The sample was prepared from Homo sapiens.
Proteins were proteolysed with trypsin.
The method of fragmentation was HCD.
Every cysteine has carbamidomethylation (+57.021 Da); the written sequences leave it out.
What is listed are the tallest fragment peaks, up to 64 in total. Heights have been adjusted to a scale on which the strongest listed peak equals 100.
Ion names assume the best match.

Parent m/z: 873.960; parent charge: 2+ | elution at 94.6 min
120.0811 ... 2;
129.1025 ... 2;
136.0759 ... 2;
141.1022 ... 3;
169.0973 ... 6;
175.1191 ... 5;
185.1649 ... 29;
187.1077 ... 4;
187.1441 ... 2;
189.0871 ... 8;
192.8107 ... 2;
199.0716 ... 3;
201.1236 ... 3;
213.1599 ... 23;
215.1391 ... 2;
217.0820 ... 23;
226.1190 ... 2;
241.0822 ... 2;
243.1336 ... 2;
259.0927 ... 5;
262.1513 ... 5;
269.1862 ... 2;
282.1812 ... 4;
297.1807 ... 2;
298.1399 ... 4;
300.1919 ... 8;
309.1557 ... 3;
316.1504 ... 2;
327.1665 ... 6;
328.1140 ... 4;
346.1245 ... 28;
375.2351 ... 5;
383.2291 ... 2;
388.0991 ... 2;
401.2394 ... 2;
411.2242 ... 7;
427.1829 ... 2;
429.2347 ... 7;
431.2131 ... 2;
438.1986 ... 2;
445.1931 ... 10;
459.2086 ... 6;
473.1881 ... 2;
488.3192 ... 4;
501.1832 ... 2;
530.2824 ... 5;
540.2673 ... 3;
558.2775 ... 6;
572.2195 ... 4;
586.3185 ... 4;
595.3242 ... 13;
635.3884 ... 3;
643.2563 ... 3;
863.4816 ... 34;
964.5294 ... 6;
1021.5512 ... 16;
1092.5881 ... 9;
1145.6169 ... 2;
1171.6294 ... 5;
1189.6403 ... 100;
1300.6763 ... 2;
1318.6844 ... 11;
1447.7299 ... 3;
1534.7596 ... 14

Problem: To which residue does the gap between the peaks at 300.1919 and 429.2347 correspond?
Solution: Gap of 129.0428 observed, consistent with residue mass 129.0426 for glutamine (Q) with deamidation.

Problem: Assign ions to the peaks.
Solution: 120.08 is imm. F; 141.10 is int. PA-CO; 169.10 is int. PA; 175.12 is y1; 185.16 is a2; 187.11 is int. VS; 189.09 is int. SQ[Deamidated]-CO; 199.07 is int. SQ[Deamidated]-H2O; 201.12 is int. LS; 213.16 is b2; 217.08 is int. SQ[Deamidated]; 226.12 is int. PAG; 241.08 is int. Q[Deamidated]E-H2O; 259.09 is int. Q[Deamidated]E; 262.15 is y2; 282.18 is b3-H2O; 298.14 is int. EPA; 300.19 is b3; 316.15 is int. VSQ[Deamidated]; 327.17 is int. PAGT; 328.11 is int. SQ[Deamidated]E-H2O; 346.12 is int. SQ[Deamidated]E; 375.24 is y3; 401.24 is a4; 411.22 is b4-H2O; 427.18 is int. Q[Deamidated]EPA; 429.23 is b4; 445.19 is int. VSQ[Deamidated]E; 488.32 is y4; 530.28 is a5; 540.27 is b5-H2O; 558.28 is b5; 586.32 is y11-H2O^2+; 595.32 is y11^2+; 635.39 is y5; 863.48 is y7; 964.53 is y8; 1021.55 is y9; 1092.59 is y10; 1171.63 is y11-H2O; 1189.64 is y11; 1300.68 is y12-H2O; 1318.68 is y12; 1447.73 is y13; 1534.76 is y14

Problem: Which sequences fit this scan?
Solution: IVSQ[Deamidated]EPAGTPMFLLSR (confidence 99%)

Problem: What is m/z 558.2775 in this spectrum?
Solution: m/z 558.2775 corresponds to b5, i.e. the first 5 residues (IVSQE), charge 1+.

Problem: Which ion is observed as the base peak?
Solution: The signal at m/z 1189.6403 corresponds to y11, namely the last 11 residues (PAGTPMFLLSR), charge 1+.

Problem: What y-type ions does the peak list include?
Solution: y1, y2, y3, y4, y5, y7, y8, y9, y10, y11, y12, y13 and y14.